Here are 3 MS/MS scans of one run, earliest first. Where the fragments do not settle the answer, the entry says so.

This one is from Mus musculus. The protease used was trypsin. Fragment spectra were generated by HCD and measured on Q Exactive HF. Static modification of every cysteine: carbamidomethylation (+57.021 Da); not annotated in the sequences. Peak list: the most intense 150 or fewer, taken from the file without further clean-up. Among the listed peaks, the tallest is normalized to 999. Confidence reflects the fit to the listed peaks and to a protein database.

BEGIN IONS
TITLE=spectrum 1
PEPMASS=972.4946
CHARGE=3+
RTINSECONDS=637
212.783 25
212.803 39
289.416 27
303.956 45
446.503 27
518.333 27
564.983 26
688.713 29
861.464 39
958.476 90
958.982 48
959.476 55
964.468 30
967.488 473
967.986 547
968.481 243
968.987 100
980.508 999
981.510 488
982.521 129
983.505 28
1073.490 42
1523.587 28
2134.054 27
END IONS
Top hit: no peptide assigned

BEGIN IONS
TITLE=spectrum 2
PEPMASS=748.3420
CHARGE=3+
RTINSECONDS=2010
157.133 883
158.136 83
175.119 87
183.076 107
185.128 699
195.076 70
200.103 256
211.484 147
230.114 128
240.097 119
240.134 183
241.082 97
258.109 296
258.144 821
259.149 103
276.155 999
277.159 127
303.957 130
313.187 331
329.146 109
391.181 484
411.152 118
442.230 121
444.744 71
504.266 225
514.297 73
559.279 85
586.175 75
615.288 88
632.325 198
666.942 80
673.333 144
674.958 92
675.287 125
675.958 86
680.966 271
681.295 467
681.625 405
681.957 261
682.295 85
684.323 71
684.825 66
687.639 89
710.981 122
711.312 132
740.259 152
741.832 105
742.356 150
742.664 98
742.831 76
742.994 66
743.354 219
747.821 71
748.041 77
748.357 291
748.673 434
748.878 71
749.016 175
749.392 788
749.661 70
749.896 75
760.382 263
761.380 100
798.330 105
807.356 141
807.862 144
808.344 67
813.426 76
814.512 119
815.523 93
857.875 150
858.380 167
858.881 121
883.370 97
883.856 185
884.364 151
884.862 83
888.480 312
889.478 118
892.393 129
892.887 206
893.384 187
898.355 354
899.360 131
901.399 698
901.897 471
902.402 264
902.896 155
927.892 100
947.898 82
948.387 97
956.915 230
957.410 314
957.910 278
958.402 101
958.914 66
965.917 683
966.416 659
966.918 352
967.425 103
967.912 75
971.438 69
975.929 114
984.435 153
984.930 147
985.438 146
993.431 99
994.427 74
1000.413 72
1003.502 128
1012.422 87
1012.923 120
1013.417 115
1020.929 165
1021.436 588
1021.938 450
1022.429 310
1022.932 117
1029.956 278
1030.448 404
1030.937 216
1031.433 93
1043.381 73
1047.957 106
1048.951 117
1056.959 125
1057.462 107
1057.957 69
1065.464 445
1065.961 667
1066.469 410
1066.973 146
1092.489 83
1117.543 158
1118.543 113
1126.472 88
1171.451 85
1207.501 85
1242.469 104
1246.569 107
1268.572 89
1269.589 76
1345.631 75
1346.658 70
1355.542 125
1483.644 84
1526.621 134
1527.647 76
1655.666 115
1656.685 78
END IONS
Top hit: LAQESTMDVENDKQQLDEK plus a sodium ion in place of a proton (+21.982 Da), site not determined
P(correct): 0.90
Explained peaks: a2 at 157.133, a2 iso1 at 158.136, b2 at 185.128, AQ internal at 200.103, QE-CO internal at 230.114, QE-H2O internal at 240.097, QE internal at 258.109, y2-H2O at 258.144, y2-H2O iso1 at 259.149, y2 at 276.155, y2 iso1 at 277.159, b3 at 313.187, AQE internal at 329.146, y3 at 391.181, b4 at 442.230, y7++ at 444.744, y4 at 504.266, y9++ at 559.279, y5-NH3 at 615.288, y5 at 632.325, y11++ at 673.333, y12++ at 741.832, p-NH3+++ at 742.664, p-NH3+++ iso1 at 742.994, y6-NH3 at 743.354, y6 at 760.382, y6 iso1 at 761.380, y13++ at 807.356, y13++ iso1 at 807.862, y14++ at 857.875, y14++ iso1 at 858.380, y14++ iso2 at 858.881, y7 at 888.480, y7 iso1 at 889.478, y15-H2O++ at 892.393, y15-NH3++ at 892.887, y15-NH3++ iso1 at 893.384, b8 at 898.355, b8 iso1 at 899.360, y15++ at 901.399, y15++ iso1 at 901.897, y15++ iso2 at 902.402, y15++ iso3 at 902.896, y16-H2O++ at 956.915, y16-NH3++ at 957.410, y16-NH3++ iso1 at 957.910, y16++ at 965.917, y16++ iso1 at 966.416, y16++ iso2 at 966.918, y16++ iso3 at 967.425, b17-NH3++ at 975.929, b17++ at 984.435, b17++ iso1 at 984.930, b17++ iso2 at 985.438, y8 at 1003.502, y17-H2O++ at 1020.929, y17-NH3++ at 1021.436, y17-NH3++ iso1 at 1021.938, y17++ at 1029.956, y17++ iso1 at 1030.448, b18++ at 1048.951, y18-NH3++ at 1056.959, y18-NH3++ iso1 at 1057.462, y18-NH3++ iso2 at 1057.957, y18++ at 1065.464, y18++ iso1 at 1065.961, y18++ iso2 at 1066.469, y18++ iso3 at 1066.973, y9 at 1117.543, y9 iso1 at 1118.543, b10 at 1126.472, b12 at 1355.542, b13 at 1483.644

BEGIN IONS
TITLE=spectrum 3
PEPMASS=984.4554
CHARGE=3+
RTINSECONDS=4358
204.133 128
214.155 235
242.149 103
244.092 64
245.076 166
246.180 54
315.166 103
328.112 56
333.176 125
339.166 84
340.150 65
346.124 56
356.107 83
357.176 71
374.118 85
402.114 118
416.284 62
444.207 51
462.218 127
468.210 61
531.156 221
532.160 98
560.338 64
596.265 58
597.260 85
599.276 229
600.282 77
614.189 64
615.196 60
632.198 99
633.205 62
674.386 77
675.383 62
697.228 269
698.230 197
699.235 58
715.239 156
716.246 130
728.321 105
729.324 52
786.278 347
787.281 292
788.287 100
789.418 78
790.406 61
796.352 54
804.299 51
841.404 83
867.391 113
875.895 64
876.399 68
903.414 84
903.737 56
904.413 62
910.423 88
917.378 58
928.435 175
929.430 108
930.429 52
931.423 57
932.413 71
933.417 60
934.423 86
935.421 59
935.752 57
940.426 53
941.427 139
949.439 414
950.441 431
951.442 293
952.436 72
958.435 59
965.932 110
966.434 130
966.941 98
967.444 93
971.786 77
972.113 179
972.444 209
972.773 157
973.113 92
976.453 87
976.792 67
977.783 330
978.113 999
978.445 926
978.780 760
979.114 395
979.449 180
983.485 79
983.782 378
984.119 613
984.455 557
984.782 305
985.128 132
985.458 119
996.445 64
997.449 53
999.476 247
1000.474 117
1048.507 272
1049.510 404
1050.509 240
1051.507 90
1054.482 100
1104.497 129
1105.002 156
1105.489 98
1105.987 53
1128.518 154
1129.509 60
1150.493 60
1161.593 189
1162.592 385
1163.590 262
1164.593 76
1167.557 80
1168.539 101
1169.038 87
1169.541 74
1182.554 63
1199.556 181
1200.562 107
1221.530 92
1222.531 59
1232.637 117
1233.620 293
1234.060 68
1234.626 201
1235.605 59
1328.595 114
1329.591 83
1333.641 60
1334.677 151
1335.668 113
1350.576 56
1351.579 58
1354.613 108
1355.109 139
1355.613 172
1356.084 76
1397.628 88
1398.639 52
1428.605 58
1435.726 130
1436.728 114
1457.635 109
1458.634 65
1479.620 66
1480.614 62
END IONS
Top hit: QIDQEKSELQASLEEAEASLEHEEGK with an aluminium ion in place of three protons (+23.958 Da); the site is not settled
P(correct): 0.90
Explained peaks: y2 at 204.133, a2 at 214.155, b2 at 242.149, y3-H2O at 315.166, y3 at 333.176, b3-H2O at 339.166, b3-NH3 at 340.150, b3 at 357.176, y4-H2O at 444.207, y4 at 462.218, b4-NH3 at 468.210, b5-H2O at 596.265, y5 at 599.276, y5 iso1 at 600.282, y6 at 728.321, y6 iso1 at 729.324, y7 at 841.404, b16-H2O++ at 903.414, y8-H2O at 910.423, y8 at 928.435, y18-H2O++ at 976.453, p+++ at 984.455, p+++ iso1 at 984.782, y9 at 999.476, y9 iso1 at 1000.474, y10 at 1128.518, y11 at 1199.556, y11 iso1 at 1200.562, y22++ at 1234.060, y12 at 1328.595, y12 iso1 at 1329.591, y13 at 1457.635, y13 iso1 at 1458.634